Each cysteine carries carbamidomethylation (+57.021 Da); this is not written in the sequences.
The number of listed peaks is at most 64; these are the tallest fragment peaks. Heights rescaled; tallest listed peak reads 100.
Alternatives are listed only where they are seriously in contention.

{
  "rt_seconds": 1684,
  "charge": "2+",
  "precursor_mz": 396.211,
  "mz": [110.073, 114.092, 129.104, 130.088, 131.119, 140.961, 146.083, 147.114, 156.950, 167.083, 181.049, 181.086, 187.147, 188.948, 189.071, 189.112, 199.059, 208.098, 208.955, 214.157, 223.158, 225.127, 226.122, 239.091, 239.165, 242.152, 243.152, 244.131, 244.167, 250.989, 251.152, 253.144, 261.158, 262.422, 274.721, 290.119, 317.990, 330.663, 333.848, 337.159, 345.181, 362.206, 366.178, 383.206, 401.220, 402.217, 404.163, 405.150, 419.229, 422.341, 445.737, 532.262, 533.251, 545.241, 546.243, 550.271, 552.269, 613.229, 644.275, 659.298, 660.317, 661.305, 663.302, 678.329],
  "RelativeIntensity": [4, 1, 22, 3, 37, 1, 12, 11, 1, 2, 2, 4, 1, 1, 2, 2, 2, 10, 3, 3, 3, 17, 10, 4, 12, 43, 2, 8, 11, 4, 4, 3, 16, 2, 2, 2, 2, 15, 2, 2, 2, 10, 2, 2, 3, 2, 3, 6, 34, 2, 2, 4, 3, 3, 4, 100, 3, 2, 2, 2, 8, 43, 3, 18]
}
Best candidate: LQMGTNK (confident, 99%)
Calculated mass: 790.4007 Da
Intensity explained: 67%
Precursor neutral mass: 790.407 Da
Assignments: y1 (147.114) | y2 (261.158) | y3 (362.206) | y4 (419.229) | y5 (550.271) | y6 (678.329) | b2 (242.152) | y1-18 (129.104) | y1-17 (130.088) | y2-17 (244.131) | y3-17 (345.181) | y4-18 (401.220) | y5-18 (532.262) | y6-18 (660.317) | y6-17 (661.305) | y6-18^2+ (330.663) | b2-17 (225.127) | a2 (214.157) | internal MG (189.071) | internal MGT (290.119) | internal MGTN (404.163)

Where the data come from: Sample source (organism): Homo sapiens. For these spectra the fragmentation method was HCD.